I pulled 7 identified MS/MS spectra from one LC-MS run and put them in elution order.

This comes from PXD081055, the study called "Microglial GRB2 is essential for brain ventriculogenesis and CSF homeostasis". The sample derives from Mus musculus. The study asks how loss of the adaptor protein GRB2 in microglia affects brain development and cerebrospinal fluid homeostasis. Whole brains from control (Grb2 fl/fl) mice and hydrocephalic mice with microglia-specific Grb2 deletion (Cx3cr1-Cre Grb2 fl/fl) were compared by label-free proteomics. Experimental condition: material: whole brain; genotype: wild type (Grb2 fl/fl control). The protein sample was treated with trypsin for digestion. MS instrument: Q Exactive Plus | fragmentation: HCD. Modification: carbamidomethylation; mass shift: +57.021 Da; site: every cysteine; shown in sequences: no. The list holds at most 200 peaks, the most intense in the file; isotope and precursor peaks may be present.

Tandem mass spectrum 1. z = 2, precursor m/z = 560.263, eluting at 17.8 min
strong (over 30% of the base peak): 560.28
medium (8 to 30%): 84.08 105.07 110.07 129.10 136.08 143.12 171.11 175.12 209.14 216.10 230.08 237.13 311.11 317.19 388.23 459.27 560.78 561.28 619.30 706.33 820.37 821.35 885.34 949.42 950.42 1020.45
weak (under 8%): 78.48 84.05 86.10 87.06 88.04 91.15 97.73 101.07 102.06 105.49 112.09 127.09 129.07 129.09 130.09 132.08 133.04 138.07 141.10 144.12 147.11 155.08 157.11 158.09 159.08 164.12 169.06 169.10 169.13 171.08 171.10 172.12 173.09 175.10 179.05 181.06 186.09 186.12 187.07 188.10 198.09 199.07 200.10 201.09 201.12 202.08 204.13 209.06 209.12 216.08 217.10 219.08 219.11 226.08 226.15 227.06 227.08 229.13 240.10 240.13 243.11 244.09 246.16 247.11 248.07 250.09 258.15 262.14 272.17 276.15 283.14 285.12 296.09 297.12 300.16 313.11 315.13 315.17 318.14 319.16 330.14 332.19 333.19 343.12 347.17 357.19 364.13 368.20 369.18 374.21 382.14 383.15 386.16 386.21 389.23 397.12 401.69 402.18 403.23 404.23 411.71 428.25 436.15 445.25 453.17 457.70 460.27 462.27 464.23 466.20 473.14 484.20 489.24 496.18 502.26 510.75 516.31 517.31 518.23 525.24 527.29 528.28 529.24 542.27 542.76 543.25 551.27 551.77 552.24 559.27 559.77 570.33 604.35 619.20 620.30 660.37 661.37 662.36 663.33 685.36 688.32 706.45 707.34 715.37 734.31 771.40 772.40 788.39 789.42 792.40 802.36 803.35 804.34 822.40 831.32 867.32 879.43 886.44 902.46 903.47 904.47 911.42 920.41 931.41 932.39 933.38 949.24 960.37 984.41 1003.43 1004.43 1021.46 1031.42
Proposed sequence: VAENSCAAAAR
Probability: 0.99
Not ruled out: none close
Modifications: only the fixed ones
Share of listed intensity explained: 35%
Cleavages seen: 10 of 10
Protein match: Testis-specific Y-encoded-like protein 4 (Tspyl4, Q8VD63)
Ions assigned: [(820.37, "y8"), (171.11, "b2"), (143.12, "a2"), (706.33, "y7"), (949.42, "y9"), (459.27, "y5"), (619.30, "y6"), (388.23, "y4"), (175.12, "y1"), (1020.45, "y10"), (317.19, "y3"), (950.42, "y9 iso1"), (707.34, "y7 iso1"), (102.06, "imm. E"), (932.39, "y9-17"), (84.05, "imm. E-18"), (246.16, "y2"), (315.13, "AEN internal"), (1021.46, "y10 iso1"), (620.30, "y6 iso1"), (300.16, "b3"), (87.06, "imm. N"), (1003.43, "y10-17"), (460.27, "y5 iso1"), (389.23, "y4 iso1"), (144.12, "a2 iso1"), (402.18, "y8-17(2+)"), (158.09, "y1-17"), (229.13, "y2-17"), (1004.43, "y10-17 iso1"), (802.36, "y8-18"), (297.12, "AEN-18 internal"), (484.20, "b5-17"), (112.09, "imm. R-17"), (133.04, "imm. C(cam)"), (172.12, "b2 iso1"), (688.32, "y7-18"), (401.69, "y8-18(2+)"), (157.11, "y1-18")]

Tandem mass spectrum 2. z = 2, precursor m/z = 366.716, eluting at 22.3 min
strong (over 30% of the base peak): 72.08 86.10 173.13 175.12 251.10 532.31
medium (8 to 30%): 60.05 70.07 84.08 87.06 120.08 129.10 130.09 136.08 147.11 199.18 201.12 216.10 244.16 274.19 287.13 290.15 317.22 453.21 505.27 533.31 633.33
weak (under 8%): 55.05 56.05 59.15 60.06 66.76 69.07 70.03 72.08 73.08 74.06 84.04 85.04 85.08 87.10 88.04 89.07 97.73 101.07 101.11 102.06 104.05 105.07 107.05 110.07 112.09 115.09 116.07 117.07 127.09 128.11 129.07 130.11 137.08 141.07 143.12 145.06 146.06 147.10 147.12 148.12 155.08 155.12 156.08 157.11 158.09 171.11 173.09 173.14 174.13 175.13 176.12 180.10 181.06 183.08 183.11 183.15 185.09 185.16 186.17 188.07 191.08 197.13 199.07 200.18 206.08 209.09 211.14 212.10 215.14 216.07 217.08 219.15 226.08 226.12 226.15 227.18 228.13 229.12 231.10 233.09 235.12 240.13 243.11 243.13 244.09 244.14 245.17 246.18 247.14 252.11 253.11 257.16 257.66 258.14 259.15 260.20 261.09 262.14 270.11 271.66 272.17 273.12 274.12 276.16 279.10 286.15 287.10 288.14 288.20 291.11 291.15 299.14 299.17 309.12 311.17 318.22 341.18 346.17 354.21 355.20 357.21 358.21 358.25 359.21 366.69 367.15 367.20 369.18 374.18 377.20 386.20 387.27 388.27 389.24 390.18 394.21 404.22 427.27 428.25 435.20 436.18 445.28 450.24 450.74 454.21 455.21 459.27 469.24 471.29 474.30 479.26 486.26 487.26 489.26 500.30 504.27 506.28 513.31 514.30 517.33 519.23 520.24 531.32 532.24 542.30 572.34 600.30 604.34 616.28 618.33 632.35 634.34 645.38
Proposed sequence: SIGQSLK
Probability: 0.95
Not ruled out: none close
Modifications: none
Share of listed intensity explained: 39%
Cleavages seen: 5 of 6
Ions assigned: [(173.13, "a2"), (86.10, "imm. L/I"), (532.31, "y5"), (84.08, "imm. K-17"), (129.10, "y1-18"), (147.11, "y1"), (201.12, "b2"), (130.09, "y1-17"), (60.05, "a1"), (533.31, "y5 iso1"), (84.04, "imm. Q-17"), (174.13, "a2 iso1"), (101.07, "imm. Q"), (386.20, "b4"), (358.21, "a4"), (87.10, "imm. L/I iso1"), (258.14, "b3"), (273.12, "GQS internal"), (240.13, "b3-18"), (148.12, "y1 iso1"), (260.20, "y2"), (130.11, "y1-18 iso1"), (183.11, "b2-18"), (101.11, "imm. K"), (85.08, "imm. K-17 iso1"), (175.13, "a2 iso2"), (369.18, "b4-17"), (359.21, "a4 iso1"), (259.15, "b3 iso1"), (274.12, "GQS internal iso1"), (299.17, "IGQ internal")]

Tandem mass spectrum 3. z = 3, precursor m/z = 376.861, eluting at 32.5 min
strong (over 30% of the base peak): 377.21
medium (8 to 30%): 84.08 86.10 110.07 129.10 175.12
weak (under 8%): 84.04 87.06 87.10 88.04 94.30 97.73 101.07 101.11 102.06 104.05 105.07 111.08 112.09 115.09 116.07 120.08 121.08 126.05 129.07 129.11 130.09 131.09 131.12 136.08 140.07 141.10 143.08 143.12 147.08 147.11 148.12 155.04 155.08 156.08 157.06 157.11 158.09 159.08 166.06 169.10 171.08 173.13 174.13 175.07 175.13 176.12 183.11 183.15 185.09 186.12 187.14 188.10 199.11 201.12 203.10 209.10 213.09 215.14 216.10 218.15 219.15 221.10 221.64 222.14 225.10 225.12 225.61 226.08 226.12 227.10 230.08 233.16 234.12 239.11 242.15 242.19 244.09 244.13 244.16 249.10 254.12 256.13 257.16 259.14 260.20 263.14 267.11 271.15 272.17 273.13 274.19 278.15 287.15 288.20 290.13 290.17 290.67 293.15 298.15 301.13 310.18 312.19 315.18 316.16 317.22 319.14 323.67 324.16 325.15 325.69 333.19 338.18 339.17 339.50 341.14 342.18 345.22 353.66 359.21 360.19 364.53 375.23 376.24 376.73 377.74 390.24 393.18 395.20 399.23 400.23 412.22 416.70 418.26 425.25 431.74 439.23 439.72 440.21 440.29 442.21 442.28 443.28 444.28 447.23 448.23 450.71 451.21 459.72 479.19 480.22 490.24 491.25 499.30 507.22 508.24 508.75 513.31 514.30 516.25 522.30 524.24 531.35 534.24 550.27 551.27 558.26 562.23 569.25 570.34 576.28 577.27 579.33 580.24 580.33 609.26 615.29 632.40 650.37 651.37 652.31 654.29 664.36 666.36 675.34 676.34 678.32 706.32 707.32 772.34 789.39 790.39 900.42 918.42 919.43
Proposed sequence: IPENVEHYK
Probability: 0.99
Not ruled out: none close
Modifications: none
Share of listed intensity explained: 32%
Cleavages seen: 8 of 8
Protein match: Alpha-1,3/1,6-mannosyltransferase ALG2 (Alg2, Q9DBE8)
Ions assigned: [(86.10, "imm. L/I"), (110.07, "imm. H"), (84.08, "imm. K-17"), (129.10, "y1-18"), (147.11, "y1"), (130.09, "y1-17"), (84.04, "imm. E-18"), (136.08, "imm. Y"), (102.06, "imm. E"), (789.39, "y6"), (339.17, "y8(3+)"), (918.42, "y7"), (447.23, "y3"), (87.06, "imm. N"), (147.08, "y2-17(2+)"), (310.18, "y2"), (341.14, "PEN internal"), (508.24, "y8(2+)"), (576.28, "y4"), (339.50, "y8(3+) iso1"), (87.10, "imm. L/I iso1"), (675.34, "y5"), (790.39, "y6 iso1"), (395.20, "y6(2+)"), (706.32, "PENVEH internal"), (450.71, "y7-18(2+)"), (919.43, "y7 iso1"), (569.25, "PENVE internal"), (451.21, "y7-17(2+)"), (480.22, "NVEH internal"), (148.12, "y1 iso1"), (448.23, "y3 iso1"), (338.18, "y5(2+)"), (676.34, "y5 iso1"), (440.21, "PENV internal"), (900.42, "y7-18"), (312.19, "a3"), (558.26, "y4-18"), (101.11, "imm. K"), (183.15, "a2"), (459.72, "y7(2+)"), (131.09, "y1-17 iso1"), (707.32, "PENVEH internal iso1"), (293.15, "y2-17"), (111.08, "imm. H iso1")]

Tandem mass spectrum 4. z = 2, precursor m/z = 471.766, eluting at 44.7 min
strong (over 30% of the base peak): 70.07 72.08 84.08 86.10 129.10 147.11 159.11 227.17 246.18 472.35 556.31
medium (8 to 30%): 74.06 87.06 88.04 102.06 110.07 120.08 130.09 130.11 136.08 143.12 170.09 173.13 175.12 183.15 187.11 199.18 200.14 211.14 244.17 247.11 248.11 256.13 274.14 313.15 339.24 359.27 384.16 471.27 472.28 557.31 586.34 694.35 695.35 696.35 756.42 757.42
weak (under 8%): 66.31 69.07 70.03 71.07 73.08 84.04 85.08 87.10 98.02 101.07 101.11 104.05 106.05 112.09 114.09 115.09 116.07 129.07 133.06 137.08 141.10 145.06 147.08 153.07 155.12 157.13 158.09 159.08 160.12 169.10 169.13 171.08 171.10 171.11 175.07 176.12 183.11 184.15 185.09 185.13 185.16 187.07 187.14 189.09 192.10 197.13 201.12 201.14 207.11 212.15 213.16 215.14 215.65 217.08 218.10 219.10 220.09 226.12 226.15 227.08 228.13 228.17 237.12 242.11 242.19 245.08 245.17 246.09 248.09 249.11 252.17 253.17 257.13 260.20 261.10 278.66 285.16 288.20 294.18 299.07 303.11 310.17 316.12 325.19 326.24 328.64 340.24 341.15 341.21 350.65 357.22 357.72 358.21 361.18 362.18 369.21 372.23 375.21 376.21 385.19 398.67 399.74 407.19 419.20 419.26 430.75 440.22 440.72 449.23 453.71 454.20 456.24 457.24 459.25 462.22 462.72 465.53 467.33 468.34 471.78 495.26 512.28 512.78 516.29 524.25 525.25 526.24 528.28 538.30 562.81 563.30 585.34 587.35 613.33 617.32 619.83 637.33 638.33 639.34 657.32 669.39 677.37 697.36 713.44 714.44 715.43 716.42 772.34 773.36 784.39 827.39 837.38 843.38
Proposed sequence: SVSIPSGAPK
Probability: 0.99
Not ruled out: none close
Modifications: none
Share of listed intensity explained: 42%
Cleavages seen: 7 of 9
Protein match: Eukaryotic peptide chain release factor GTP-binding subunit ERF3B (Gspt2, Q149F3)
Ions assigned: [(129.10, "y1-18"), (159.11, "a2"), (86.10, "imm. L/I"), (72.08, "imm. V"), (556.31, "y6"), (70.07, "imm. P"), (84.08, "imm. K-17"), (147.11, "y1"), (244.17, "y2"), (756.42, "y8"), (187.11, "b2"), (256.13, "b3-18"), (313.15, "PSGA internal"), (130.11, "y1-18 iso1"), (130.09, "y1-17"), (274.14, "b3"), (557.31, "y6 iso1"), (757.42, "y8 iso1"), (226.15, "y2-18"), (278.66, "y6(2+)"), (87.10, "imm. L/I iso1"), (226.12, "GAP internal"), (101.11, "imm. K"), (169.10, "b2-18"), (160.12, "a2 iso1"), (85.08, "imm. K-17 iso1"), (369.21, "b4-18"), (372.23, "y4"), (71.07, "imm. P iso1"), (669.39, "y7"), (242.11, "PSG internal"), (459.25, "y5"), (73.08, "imm. V iso1"), (245.17, "y2 iso1"), (257.13, "b3-18 iso1"), (538.30, "y6-18")]
Another precursor seems to contribute: NMGLYGER (2+, m/z 470.22): y1 175.12, b2 246.09, b3 303.11, y3 361.18, y4 524.25, y5 637.33, y6 694.35

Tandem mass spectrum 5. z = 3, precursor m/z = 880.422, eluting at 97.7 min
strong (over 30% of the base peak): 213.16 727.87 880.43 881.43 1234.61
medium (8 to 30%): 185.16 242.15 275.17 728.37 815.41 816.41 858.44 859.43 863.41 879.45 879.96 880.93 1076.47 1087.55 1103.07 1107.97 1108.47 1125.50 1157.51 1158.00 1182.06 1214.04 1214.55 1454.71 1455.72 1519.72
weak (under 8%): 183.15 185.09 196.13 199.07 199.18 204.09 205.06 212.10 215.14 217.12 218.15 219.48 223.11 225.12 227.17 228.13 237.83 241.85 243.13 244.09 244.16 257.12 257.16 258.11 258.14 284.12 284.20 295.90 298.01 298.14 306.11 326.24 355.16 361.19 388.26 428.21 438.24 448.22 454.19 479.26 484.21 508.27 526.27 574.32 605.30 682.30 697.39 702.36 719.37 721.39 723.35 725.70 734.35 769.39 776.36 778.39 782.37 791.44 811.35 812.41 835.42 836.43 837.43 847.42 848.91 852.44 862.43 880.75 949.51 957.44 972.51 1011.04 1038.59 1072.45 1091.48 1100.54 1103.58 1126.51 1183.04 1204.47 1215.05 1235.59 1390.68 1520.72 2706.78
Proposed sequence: IVIVAEQRPDSTEEDSFQWM[Oxidation]SR
Probability: 0.90
Not ruled out: none close
Modifications: oxidation on M20
Share of listed intensity explained: 14%
Cleavages seen: 5 of 21
Protein match: Disco interacting protein 2 homolog C (Dip2c, E9PWR4)
Ions assigned: [(213.16, "b2"), (185.16, "a2"), (1108.47, "y18(2+) iso1"), (1158.00, "y19(2+) iso1"), (1125.50, "y19-64(2+)"), (1157.51, "y19(2+)"), (1107.97, "y18(2+)"), (326.24, "b3"), (1072.45, "y8"), (298.14, "y4(2+)")]

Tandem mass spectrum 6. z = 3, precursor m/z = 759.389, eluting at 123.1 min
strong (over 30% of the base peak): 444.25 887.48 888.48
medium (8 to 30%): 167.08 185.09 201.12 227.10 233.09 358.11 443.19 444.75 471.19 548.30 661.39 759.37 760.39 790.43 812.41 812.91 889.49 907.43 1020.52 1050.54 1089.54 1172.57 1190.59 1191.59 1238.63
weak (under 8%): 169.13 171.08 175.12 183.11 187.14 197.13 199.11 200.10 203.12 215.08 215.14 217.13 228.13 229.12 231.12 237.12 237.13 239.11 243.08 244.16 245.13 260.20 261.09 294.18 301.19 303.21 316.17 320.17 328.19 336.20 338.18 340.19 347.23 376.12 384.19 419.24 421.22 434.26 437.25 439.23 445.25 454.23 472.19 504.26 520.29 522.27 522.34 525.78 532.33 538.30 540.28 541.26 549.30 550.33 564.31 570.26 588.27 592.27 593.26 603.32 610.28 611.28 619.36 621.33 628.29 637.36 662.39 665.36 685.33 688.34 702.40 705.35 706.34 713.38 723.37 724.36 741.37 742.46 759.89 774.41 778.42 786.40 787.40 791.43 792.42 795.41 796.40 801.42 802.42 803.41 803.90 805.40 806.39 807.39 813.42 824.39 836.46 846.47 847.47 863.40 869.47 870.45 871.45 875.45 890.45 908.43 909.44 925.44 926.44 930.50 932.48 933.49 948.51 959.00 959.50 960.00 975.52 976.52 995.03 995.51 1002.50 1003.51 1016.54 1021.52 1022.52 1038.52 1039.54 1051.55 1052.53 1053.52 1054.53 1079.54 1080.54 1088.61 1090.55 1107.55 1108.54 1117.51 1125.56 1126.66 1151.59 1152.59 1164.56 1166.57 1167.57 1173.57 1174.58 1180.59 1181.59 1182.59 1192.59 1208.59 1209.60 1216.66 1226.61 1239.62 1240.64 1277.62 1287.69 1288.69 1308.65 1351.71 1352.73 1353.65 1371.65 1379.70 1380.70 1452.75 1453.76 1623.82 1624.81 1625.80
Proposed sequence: EMDIVVHTLSTYPELNSSIK
Probability: 0.99
Not ruled out: none close
Modifications: none
Share of listed intensity explained: 55%
Cleavages seen: 16 of 19
Protein match: Vacuolar protein sorting-associated protein 26B (Vps26b, Q8C0E2)
Ions assigned: [(887.48, "y8"), (888.48, "y8 iso1"), (444.25, "y8(2+)"), (201.12, "LS internal"), (661.39, "y6"), (790.43, "y7"), (444.75, "y8(2+) iso1"), (233.09, "a2"), (889.49, "y8 iso2"), (907.43, "b8-18"), (548.30, "y5"), (1020.52, "b9-18"), (227.10, "PE internal"), (358.11, "b3-18"), (1238.63, "y11"), (1050.54, "y9"), (471.19, "b4-18"), (434.26, "y4"), (1208.59, "b11-18"), (662.39, "y6 iso1"), (1239.62, "y11 iso1"), (570.26, "b5-18"), (243.08, "b2-18"), (199.11, "PE-28 internal"), (791.43, "y7 iso1"), (806.39, "b7-18"), (1209.60, "b11-18 iso1"), (1107.55, "b10-18"), (1452.75, "y13"), (239.11, "HT internal"), (908.43, "b8-18 iso1"), (1151.59, "y10"), (1038.52, "b9"), (1021.52, "b9-18 iso1"), (925.44, "b8"), (445.25, "y8(2+) iso2"), (870.45, "y8-17"), (1351.71, "y12"), (454.23, "PELN internal"), (376.12, "b3"), (1051.55, "y9 iso1"), (1453.76, "y13 iso1"), (437.25, "VVHT internal"), (869.47, "y8-18"), (328.19, "DIV internal"), (541.26, "PELNS internal"), (336.20, "VVH internal"), (347.23, "y3"), (261.09, "b2"), (197.13, "TL-18 internal"), (338.18, "VHT internal"), (525.78, "y9(2+)"), (824.39, "b7"), (237.13, "VH internal"), (926.44, "b8 iso1"), (628.29, "PELNSS internal"), (796.40, "a7"), (807.39, "b7-18 iso1"), (260.20, "y2"), (588.27, "b5"), (472.19, "b4-18 iso1"), (228.13, "LN internal"), (786.40, "y14-18(2+)"), (795.41, "y14(2+)"), (1022.52, "b9-18 iso2"), (549.30, "y5 iso1"), (1125.56, "b10"), (183.11, "LS-18 internal"), (439.23, "HTLS internal"), (215.14, "TL internal"), (909.44, "b8-18 iso2"), (1226.61, "b11"), (320.17, "VHT-18 internal"), (187.14, "TL-28 internal"), (1371.65, "b12-18"), (1152.59, "y10 iso1"), (871.45, "y8-17 iso1")]
Another precursor seems to contribute: DLQGM[Oxidation]EGEKLPPVPFAQTFGTNLEDRK (4+, m/z 759.13): b2 229.12, y2 303.21, y6 774.41, y7 875.45, y8 932.48, y9 1079.54, b10 1117.51, y10 1180.59, y11 1308.65, y14 1623.82

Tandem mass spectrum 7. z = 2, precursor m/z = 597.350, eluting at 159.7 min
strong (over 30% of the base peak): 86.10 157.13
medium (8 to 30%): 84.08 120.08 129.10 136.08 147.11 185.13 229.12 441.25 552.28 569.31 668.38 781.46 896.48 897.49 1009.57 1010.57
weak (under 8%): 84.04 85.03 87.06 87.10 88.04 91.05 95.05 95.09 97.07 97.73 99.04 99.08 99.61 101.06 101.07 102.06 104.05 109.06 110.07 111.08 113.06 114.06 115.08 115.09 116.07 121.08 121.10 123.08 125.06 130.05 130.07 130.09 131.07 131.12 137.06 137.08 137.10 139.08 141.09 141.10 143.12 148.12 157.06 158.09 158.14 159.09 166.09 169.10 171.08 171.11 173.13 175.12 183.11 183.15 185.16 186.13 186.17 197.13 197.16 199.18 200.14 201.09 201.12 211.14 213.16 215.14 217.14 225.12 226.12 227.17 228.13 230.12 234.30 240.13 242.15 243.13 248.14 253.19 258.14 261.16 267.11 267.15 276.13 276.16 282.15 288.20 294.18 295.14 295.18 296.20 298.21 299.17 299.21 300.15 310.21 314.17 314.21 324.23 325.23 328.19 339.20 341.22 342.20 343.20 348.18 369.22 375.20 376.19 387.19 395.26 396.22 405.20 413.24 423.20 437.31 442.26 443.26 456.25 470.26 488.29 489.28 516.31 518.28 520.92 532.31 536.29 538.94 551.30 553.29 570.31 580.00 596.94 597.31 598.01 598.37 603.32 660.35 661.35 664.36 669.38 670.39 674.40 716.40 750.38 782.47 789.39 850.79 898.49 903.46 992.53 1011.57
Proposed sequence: AILDLVQFFK
Probability: 0.99
Not ruled out: none close
Modifications: none
Share of listed intensity explained: 73%
Cleavages seen: 8 of 9
Protein match: Glutamate receptor ionotropic, kainate 2 (Grik2, P39087)
Ions assigned: [(86.10, "imm. L/I"), (157.13, "a2"), (185.13, "b2"), (120.08, "imm. F"), (1009.57, "y8"), (896.48, "y7"), (147.11, "y1"), (129.10, "y1-18"), (441.25, "y3"), (781.46, "y6"), (569.31, "y4"), (897.49, "y7 iso1"), (1010.57, "y8 iso1"), (84.08, "imm. K-17"), (668.38, "y5"), (552.28, "y4-17"), (229.12, "LD internal"), (185.16, "LV-28 internal"), (342.20, "ILD internal"), (201.12, "LD-28 internal"), (294.18, "y2"), (130.09, "y1-17"), (158.14, "a2 iso1"), (84.04, "imm. Q-17"), (228.13, "VQ internal"), (87.10, "imm. L/I iso1"), (101.07, "imm. Q"), (570.31, "y4 iso1"), (782.47, "y6 iso1"), (199.18, "IL-28 internal"), (186.13, "b2 iso1"), (1011.57, "y8 iso2"), (213.16, "LV internal"), (669.38, "y5 iso1"), (328.19, "DLV internal"), (551.30, "y4-18"), (341.22, "LVQ internal"), (456.25, "DLVQ internal"), (200.14, "VQ-28 internal"), (413.24, "b4"), (298.21, "b3"), (375.20, "VQF internal"), (227.17, "IL internal"), (898.49, "y7 iso2"), (423.20, "QFF internal"), (276.13, "QF internal"), (186.17, "LV-28 internal iso1"), (267.15, "FF-28 internal"), (88.04, "imm. D"), (121.08, "imm. F iso1"), (295.14, "FF internal"), (343.20, "ILD internal iso1"), (488.29, "LVQF internal"), (248.14, "QF-28 internal"), (670.39, "y5 iso2"), (148.12, "y1 iso1"), (299.21, "b3 iso1"), (230.12, "LD internal iso1"), (295.18, "y2 iso1")]